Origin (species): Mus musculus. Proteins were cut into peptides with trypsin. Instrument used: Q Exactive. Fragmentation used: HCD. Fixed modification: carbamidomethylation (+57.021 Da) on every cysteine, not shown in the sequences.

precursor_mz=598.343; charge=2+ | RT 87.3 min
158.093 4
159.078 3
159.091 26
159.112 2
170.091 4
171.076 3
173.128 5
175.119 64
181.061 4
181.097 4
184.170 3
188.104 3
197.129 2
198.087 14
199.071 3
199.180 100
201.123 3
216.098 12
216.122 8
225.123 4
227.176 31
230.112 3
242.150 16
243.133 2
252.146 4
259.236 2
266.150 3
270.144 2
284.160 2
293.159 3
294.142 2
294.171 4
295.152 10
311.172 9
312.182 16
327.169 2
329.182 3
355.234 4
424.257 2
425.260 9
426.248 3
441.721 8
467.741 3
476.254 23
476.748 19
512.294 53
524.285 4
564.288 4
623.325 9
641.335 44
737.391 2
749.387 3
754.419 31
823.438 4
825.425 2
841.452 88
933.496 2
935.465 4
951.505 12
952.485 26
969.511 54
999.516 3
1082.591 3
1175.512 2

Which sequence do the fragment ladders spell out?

Taking the precursor at m/z 598.343 with its charge of 2+, we get a neutral mass of 1194.671 Da.

Here is the y series, read from the C-terminus and starting from water plus a proton (19.018):
y1 175.119: +156.101 = R
y3 425.260: +250.141 = possibly H + L/I
y4 512.294: +87.034 = S
y5 641.335: +129.041 = E
y6 754.419: +113.084 = L/I
y7 841.452: +87.033 = S
y8 969.511: +128.059 = Q
y9 1082.591: +113.080 = L/I
The gap from the last y ion to the whole peptide (MH+) is 113.09, which corresponds to L/I

We read the b series from the N-terminus, starting from a proton (1.007):
b2 227.176: +226.169 = perhaps L/I + L/I
b3 355.234: +128.058 = Q

Together the steps give LLQSLES[gap 250.141]R, with each open stretch written as its mass. Any L could be I.

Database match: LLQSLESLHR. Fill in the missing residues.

250.141 = LH (calculated 250.143)
Peptide mass: 1194.672 Da (calculated).

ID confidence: high
Annotated peaks: 158.093 y1-NH3 | 173.128 internal SL-CO | 175.119 y1 | 188.104 internal QS-CO | 198.087 internal QS-H2O | 199.180 a2 | 201.123 internal SL | 216.098 internal QS | 225.123 internal LE-H2O | 227.176 b2 | 242.150 internal LQ | 243.133 internal LE | 295.152 y2-NH3 | 311.172 internal LQS-H2O | 329.182 internal LQS | 355.234 b3 | 424.257 b4-H2O | 425.260 y3 | 476.254 y8-H2O++ | 476.748 y8-NH3++ | 512.294 y4 | 623.325 y5-H2O | 641.335 y5 | 737.391 y6-NH3 | 754.419 y6 | 823.438 y7-H2O | 841.452 y7 | 951.505 y8-H2O | 952.485 y8-NH3 | 969.511 y8 | 1082.591 y9